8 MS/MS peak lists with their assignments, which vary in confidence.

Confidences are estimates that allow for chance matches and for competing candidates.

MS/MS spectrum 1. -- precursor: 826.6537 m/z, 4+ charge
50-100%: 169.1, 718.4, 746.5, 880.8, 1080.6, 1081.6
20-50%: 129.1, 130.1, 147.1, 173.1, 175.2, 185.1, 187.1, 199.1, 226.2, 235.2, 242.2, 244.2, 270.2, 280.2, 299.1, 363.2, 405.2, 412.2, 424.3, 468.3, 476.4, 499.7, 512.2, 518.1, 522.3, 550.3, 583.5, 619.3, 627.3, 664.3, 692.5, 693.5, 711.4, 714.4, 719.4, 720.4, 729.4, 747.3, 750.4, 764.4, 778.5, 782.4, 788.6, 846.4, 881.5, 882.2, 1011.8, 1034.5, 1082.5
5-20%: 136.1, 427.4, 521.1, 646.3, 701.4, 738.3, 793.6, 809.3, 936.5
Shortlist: unknown

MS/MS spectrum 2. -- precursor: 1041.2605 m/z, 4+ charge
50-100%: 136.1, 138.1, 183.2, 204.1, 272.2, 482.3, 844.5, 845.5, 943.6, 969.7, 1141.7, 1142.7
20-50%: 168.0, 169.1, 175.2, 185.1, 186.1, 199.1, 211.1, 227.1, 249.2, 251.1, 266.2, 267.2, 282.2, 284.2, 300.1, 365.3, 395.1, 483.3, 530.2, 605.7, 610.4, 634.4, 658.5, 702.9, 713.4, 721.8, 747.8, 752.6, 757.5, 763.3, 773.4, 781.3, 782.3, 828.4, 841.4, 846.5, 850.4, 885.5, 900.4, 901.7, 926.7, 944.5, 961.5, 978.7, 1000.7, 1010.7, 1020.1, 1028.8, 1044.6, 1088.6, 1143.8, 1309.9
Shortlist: unassigned

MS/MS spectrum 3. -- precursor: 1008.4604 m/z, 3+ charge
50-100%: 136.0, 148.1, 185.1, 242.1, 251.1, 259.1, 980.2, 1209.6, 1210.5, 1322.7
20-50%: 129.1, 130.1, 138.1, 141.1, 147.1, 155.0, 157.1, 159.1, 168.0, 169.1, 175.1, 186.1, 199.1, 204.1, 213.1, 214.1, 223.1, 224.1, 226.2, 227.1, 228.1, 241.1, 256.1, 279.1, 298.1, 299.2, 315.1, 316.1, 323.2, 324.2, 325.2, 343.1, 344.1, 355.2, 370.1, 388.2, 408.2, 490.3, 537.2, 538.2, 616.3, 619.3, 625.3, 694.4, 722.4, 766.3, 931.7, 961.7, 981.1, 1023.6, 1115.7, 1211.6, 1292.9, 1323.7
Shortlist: none found

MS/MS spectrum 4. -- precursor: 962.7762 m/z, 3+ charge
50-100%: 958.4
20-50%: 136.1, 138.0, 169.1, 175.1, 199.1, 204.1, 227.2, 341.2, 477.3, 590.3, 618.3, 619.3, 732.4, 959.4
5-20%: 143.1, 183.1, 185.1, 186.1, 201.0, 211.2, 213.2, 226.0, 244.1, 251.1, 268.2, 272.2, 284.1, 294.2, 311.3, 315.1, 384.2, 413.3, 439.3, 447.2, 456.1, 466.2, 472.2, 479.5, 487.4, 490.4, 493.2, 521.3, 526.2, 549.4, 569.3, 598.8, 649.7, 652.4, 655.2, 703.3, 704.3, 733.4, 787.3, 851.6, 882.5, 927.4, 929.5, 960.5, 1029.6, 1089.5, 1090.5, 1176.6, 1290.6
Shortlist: unidentified

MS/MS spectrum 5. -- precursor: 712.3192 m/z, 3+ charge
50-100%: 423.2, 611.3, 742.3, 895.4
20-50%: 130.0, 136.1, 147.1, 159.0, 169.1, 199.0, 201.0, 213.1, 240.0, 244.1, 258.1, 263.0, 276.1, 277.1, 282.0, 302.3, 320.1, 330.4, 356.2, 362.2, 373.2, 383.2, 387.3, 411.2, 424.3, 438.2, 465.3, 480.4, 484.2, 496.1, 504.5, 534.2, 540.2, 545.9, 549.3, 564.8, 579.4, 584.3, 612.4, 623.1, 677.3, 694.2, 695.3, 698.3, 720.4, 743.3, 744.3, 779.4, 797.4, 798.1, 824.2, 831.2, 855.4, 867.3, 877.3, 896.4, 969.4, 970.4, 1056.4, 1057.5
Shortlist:
#1 VPS(ph)TETEALASNLMGMFEK (favoured, 70%)
#2 VPST(ph)ETEALASNLMGMFEK (outside chance, 30%)
Too few site-determining ions to place the modification firmly.
Matched peaks (first sequence): y1 (147.1); a2 (169.1); y2 (276.1); y3 (423.2); b4 (465.3); b9(2+) (504.5); b10(2+) (540.2); y10(2+) (564.8); y5 (611.3); y6 (742.3); y6 M+1 (743.3); b8-H3PO4 (797.4); b7 (824.2); y7 (855.4); a8 (867.3); b8-H2O or y16-H2O(2+) (877.3); b8 (895.4); b8 M+1 (896.4); y8 (969.4); y9 (1056.4); y9 M+1 (1057.5)

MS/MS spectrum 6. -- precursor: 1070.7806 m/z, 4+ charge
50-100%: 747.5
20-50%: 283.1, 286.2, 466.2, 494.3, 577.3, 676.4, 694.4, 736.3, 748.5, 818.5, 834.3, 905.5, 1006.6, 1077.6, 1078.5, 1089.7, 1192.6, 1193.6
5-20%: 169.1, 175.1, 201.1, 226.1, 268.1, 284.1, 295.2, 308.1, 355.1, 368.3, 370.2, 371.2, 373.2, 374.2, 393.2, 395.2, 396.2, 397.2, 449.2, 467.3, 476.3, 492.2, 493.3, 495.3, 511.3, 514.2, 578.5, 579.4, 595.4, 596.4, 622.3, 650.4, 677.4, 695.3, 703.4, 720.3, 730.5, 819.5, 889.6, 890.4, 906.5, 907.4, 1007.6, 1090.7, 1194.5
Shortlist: no confident match

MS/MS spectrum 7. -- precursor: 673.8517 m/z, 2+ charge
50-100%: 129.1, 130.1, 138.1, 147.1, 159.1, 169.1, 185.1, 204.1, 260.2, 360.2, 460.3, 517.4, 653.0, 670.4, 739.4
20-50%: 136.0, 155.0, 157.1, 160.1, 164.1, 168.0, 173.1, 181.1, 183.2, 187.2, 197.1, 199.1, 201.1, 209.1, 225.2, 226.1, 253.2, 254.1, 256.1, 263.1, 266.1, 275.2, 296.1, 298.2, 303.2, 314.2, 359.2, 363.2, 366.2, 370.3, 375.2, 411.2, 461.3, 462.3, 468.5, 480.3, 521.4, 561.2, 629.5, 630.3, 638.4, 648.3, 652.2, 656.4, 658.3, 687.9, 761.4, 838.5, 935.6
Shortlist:
#1 EPSPVS(ph)PITVLK (secure, 99%)
Bond coverage: 7 of 11
Residues whose order the peaks leave open: E1-S3, V5-S6, P7-I8
Matched peaks: y1-H2O (129.1); y1 (147.1); a2 (199.1); b2-H2O (209.1); y2 (260.2); b3-H2O (296.1); b3 (314.2); y3 (359.2); b4 (411.2); y4 (460.3); y9(2+) (517.4); y6 (670.4); y7-H3PO4 (739.4); y8-H3PO4 (838.5); y9-H3PO4 (935.6)

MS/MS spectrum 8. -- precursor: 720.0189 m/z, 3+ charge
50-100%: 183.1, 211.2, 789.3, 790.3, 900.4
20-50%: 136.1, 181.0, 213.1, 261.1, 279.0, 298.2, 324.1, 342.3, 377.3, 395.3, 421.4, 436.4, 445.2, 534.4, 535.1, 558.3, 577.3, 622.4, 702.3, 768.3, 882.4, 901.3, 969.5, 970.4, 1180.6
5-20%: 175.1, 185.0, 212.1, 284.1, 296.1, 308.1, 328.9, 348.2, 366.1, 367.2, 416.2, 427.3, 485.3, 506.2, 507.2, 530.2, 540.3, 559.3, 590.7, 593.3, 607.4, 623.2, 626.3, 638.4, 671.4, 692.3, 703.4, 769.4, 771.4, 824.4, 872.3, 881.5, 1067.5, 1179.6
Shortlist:
#1 MESPIPILPLPT(ph)PDAETEK (secure, 99%)
Bond coverage: 13 of 18
Residues whose order the peaks leave open: M1-E2, P6-I7, P11-T12, T17-K19
Matched peaks: b2 (261.1); b3 (348.2); y3 (377.3); y7(2+) (395.3); b4 (445.2); y9-H3PO4(2+) (485.3); y4 (506.2); y9(2+) (534.4); b5-H2O (540.3); b5 (558.3); y5 (577.3); y6 (692.3); b7 (768.3); b7 M+1 (769.4); y7-H2O (771.4); y7 (789.3); b8 (881.5); b16-H2O(2+) (882.4); y9 (1067.5); y11-H3PO4 (1179.6); y10 (1180.6)

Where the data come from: Species: Mus musculus. The instrument was Orbitrap Fusion Lumos. Fragment masses are of low resolution, good to about 0.5 m/z.